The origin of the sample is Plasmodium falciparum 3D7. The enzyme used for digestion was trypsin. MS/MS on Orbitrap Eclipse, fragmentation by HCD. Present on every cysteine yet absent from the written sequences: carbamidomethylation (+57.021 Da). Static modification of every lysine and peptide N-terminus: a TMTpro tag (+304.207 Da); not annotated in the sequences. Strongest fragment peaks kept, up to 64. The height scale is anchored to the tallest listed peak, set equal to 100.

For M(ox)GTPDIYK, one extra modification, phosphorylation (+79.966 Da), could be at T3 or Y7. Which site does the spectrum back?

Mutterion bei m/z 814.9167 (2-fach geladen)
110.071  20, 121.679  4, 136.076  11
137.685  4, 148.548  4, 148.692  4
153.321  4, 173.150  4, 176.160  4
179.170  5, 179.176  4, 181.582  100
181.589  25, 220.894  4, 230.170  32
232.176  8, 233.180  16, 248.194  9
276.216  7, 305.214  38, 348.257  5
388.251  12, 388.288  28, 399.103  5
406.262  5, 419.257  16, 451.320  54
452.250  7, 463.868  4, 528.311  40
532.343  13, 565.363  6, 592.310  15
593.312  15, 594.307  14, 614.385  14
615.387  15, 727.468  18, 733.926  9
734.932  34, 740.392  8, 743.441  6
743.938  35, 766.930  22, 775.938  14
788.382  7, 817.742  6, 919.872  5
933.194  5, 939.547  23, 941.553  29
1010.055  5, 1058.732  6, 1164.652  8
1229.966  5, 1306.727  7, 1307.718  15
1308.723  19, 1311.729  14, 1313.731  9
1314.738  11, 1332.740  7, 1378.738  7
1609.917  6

So it is T3: M(ox)GT(ph)PDIYK. Evidence: y2 at 614.385, y3 at 727.468 and y5 at 939.547. Fits T3. Does not fit Y7.

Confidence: 99%
Assignments: imm Y 136.08; whole tag 305.21; y1 451.32; b1 452.25; b3-H3PO4 592.31; y2 614.39; y3 727.47; y5 939.55